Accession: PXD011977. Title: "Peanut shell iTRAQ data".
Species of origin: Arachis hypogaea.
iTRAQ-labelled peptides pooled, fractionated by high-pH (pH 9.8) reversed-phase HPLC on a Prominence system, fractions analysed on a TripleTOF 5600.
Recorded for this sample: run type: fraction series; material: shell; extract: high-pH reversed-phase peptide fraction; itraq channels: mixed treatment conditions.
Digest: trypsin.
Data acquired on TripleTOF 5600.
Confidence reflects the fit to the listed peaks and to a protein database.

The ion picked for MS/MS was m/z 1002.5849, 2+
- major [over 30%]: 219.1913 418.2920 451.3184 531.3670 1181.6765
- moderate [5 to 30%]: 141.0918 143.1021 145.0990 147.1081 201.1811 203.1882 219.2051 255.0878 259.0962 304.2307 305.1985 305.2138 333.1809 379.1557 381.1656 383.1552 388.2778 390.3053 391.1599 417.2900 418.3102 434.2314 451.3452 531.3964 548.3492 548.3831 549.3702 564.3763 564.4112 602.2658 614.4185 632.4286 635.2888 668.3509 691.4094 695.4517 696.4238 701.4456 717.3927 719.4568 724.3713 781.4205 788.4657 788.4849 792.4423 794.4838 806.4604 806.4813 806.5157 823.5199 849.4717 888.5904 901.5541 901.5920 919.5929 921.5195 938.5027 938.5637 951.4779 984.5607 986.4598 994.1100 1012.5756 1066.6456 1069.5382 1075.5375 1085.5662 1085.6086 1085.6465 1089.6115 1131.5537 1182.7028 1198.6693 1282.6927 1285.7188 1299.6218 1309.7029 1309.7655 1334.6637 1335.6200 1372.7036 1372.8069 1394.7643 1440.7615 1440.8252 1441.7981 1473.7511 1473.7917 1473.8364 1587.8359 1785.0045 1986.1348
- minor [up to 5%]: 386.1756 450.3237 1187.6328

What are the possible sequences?
* (+304.21)-IITSSIFDQMLK(+304.21)	99%

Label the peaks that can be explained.
451.3184 -> y1+ | 564.4112 -> y2+ | 695.4517 -> y3+ | 1085.6086 -> y6+ | 1198.6693 -> y7+ | 1285.7188 -> y8+ | 1473.7917 -> y10+ | 418.2920 -> b1+ | 632.4286 -> b3+ | 719.4568 -> b4+ | 806.4813 -> b5+ | 919.5929 -> b6+ | 1066.6456 -> b7+ | 1181.6765 -> b8+ | 1440.7615 -> b10+ | 921.5195 -> y5-NH3+ | 614.4185 -> b3-H2O+ | 701.4456 -> b4-H2O+ | 788.4849 -> b5-H2O+ | 901.5541 -> b6-H2O+ | 390.3053 -> a1+ | 391.1599 -> int. FDQ | 305.2138 -> whole tag

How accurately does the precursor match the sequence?
That is an error of -1.7 ppm, since the calculated m/z is 1002.5866.